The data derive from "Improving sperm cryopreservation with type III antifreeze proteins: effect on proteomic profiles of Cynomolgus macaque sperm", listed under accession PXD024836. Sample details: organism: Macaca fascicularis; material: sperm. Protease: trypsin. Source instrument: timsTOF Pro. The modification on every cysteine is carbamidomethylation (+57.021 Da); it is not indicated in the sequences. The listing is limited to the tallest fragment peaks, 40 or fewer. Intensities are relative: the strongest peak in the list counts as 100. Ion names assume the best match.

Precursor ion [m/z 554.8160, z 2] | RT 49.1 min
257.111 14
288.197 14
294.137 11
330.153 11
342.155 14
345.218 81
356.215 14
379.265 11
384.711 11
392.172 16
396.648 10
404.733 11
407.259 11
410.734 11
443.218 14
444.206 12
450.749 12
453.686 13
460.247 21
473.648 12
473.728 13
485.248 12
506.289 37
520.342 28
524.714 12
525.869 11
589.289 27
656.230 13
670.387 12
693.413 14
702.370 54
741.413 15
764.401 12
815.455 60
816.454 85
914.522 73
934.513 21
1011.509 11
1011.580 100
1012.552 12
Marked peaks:
- y9, 1011.580
- y3, 345.218
- y8, 914.522
- y7, 815.455
- y6, 702.370
- y9²⁺, 506.289
- b5, 520.342
- y5, 589.289
- b9, 934.513
- y4, 460.247
- y4-NH3, 443.218
- y2, 288.197
- internal-LLE, 356.215
- b7, 764.401
- a4, 379.265
- b4, 407.259
Top candidate: PPVLLEDGLR
ID confidence: confident, 99%
Elemental formula: C50H85N13O15
Mass error: -10.2 ppm
Share of listed intensity explained: 61%
Cleavages seen: 9 of 9
Measured neutral mass: 1107.617 Da